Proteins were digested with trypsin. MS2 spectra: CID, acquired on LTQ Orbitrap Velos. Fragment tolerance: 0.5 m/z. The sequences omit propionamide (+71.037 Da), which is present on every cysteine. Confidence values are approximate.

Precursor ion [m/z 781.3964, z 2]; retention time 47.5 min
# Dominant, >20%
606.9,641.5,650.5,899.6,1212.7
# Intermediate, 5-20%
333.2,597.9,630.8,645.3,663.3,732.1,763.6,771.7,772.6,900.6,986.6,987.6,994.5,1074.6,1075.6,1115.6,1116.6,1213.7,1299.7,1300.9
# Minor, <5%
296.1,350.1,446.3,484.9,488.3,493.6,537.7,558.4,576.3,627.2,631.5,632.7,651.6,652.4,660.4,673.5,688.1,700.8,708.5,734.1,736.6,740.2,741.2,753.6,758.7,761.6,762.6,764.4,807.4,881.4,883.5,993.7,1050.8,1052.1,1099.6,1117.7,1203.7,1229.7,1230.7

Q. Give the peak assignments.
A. 446.3 y4, 673.5 y6, 899.6 y8, 986.6 y9, 1115.6 y10, 1212.7 y11, 606.9 y11(2+), 1299.7 y12, 650.5 y12(2+), 350.1 b3, 576.3 b5, 663.3 b6, 1116.6 b10, 1229.7 b11, 597.9 y11-H2O(2+), 641.5 y12-H2O(2+), 645.3 b6-H2O, 1099.6 b10-NH3, 900.6 y8 M+1, 987.6 y9 M+1, 1117.7 b10 M+1, 1213.7 y11 M+1, 1230.7 b11 M+1, 1300.9 y12 M+1

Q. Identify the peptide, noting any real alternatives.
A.
1. VYSPESPENILGTR (secure)

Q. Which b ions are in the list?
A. b3, b5, b6, b10 and b11.

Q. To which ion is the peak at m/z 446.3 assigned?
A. That peak, m/z 446.3, is y4: the last 4 residues (LGTR), charge 1+.

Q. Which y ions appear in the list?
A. y4, y6, y8, y9, y10, y11 and y12.